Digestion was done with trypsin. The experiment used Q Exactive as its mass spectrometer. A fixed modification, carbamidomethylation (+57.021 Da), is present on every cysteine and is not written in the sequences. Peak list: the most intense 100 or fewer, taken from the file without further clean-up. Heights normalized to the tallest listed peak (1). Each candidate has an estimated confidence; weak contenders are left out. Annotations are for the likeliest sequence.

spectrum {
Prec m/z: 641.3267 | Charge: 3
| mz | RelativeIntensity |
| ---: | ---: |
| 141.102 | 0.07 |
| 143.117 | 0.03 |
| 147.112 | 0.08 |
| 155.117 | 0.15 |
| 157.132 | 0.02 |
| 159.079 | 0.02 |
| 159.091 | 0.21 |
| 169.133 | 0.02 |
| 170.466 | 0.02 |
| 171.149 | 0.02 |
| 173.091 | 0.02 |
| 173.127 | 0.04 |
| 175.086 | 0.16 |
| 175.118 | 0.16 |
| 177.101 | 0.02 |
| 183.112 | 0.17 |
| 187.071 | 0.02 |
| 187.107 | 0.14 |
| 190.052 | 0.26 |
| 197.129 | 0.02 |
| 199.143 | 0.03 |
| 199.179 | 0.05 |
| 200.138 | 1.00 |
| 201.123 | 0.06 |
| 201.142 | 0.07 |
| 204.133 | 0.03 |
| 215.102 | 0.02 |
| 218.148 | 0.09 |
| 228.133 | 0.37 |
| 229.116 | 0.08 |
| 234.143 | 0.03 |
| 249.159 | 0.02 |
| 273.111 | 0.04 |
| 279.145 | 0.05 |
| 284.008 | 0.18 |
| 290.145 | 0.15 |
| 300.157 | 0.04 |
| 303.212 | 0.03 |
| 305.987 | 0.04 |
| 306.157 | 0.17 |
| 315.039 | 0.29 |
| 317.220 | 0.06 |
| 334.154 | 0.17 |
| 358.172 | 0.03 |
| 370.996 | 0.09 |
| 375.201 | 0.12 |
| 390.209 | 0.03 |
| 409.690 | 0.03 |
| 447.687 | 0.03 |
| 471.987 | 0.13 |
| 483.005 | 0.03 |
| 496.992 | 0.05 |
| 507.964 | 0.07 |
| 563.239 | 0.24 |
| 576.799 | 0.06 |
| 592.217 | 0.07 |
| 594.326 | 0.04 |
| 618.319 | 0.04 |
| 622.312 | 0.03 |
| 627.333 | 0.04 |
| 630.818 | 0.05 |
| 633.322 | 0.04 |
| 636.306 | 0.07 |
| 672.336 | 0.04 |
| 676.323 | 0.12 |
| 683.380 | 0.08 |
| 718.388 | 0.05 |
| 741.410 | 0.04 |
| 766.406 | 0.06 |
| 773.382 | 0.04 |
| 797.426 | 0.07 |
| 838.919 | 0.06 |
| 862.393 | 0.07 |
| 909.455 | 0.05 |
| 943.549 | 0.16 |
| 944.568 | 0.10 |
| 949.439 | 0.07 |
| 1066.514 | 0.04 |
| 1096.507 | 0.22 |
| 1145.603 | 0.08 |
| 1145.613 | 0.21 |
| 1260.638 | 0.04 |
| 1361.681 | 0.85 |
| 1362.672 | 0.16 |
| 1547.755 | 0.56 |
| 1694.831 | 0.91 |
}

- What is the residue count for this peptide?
  Length: 16 residues.

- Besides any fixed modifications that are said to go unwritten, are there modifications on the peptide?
  Yes, the peptide bears deamidation on N8.

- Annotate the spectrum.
  y1 +K: 147.112
y2 +A: 218.148
y3 +V: 317.220
y8: 943.549
y10 +SN[Deamidated]: 1145.613
y11 +D: 1260.638
y11(2+): 630.818
y12 +T: 1361.681
y13 +W: 1547.755
y14 +F: 1694.831
b2 +NI: 228.133
b3 +F: 375.201
y2-NH3: 201.123
y11-NH3(2+): 622.312
y12-H2O(2+): 672.336
y14-H2O(2+): 838.919
b3-NH3: 358.172
a2: 200.138
internal-N[Deamidated]L: 229.116
internal-FW-CO: 306.157
internal-FW: 334.154
imm W: 159.091
a2 iso1: 201.142

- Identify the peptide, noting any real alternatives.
    NIFWTDSN[Deamidated]LDRIEVAK - very high

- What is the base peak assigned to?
  m/z 200.138 represents a2, namely the first 2 residues (NI), charge 1+, minus CO.

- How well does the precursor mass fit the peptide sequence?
  Error in ppm: +0.1 (calculated m/z 641.3267).